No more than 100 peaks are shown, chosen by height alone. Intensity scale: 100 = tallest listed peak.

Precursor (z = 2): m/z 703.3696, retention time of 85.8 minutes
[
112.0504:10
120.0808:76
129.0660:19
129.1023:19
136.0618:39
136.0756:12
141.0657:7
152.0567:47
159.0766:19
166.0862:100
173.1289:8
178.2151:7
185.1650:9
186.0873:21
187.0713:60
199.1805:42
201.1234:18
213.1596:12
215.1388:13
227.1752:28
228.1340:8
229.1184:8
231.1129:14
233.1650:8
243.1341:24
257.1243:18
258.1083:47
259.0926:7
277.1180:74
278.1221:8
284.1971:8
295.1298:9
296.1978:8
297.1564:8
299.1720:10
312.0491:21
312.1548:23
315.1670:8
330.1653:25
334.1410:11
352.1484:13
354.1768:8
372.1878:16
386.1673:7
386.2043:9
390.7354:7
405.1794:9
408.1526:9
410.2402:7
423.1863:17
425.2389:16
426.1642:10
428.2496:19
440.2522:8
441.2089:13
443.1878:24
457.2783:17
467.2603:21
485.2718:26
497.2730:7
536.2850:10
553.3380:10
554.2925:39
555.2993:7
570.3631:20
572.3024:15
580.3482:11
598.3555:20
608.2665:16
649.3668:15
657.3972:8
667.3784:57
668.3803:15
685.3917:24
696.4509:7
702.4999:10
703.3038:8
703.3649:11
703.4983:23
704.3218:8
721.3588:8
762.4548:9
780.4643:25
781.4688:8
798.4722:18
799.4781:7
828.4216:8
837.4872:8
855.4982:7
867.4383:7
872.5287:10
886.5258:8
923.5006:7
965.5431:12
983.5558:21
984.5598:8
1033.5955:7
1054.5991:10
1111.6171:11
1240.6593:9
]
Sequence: ILGSGGLSIGQAGEF
Probability correct: 0.99
Modifications: none
Molecular formula: C62H100N16O21
Monoisotopic mass: 1404.7249 Da
Precursor mass error: -0.2 ppm
Intensity explained: 62%
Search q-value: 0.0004
Assigned peaks: 120.0808 = imm. F, 129.0660 = internal-AG, 159.0766 = internal-GE-CO, 166.0862 = y1+, 173.1289 = internal-LS-CO, 186.0873 = internal-GQ, 187.0713 = internal-GE, 199.1805 = a2+, 201.1234 = internal-LS, 227.1752 = b2+, 228.1340 = internal-GGL, 257.1243 = internal-GQA, 258.1083 = internal-AGE, 277.1180 = y2-H2O+, 278.1221 = y2-H2O+ iso1, 284.1971 = b3+, 295.1298 = y2+, 299.1720 = internal-IGQ, 315.1670 = internal-LGSG, 334.1410 = y3-H2O+, 352.1484 = y3+, 386.1673 = internal-QAGE, 386.2043 = internal-SIGQ, 405.1794 = y4-H2O+, 410.2402 = b5-H2O+, 423.1863 = y4+, 428.2496 = b5+, 457.2783 = a6+, 467.2603 = b6-H2O+, 485.2718 = b6+, 570.3631 = a7+, 580.3482 = b7-H2O+, 598.3555 = b7+, 608.2665 = y6+, 657.3972 = a8+, 667.3784 = b8-H2O+, 668.3803 = b8-H2O+ iso1, 685.3917 = b8+, 703.3649 = p++, 721.3588 = y7+, 780.4643 = b9-H2O+, 781.4688 = b9-H2O+ iso1, 798.4722 = b9+, 799.4781 = b9+ iso1, 837.4872 = b10-H2O+, 855.4982 = b10+, 965.5431 = b11-H2O+, 983.5558 = b11+, 984.5598 = b11+ iso1, 1054.5991 = b12+, 1111.6171 = b13+, 1240.6593 = b14+

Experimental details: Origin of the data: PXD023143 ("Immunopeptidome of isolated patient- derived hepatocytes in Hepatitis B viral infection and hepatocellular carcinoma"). The biological material was derived from Homo sapiens. The sample: extract: HLA-I bound peptides (immunoprecipitation). Take into account that no protease digestion was applied to these peptides. The measurements used Orbitrap Fusion Lumos as the mass spectrometer and HCD for fragmentation.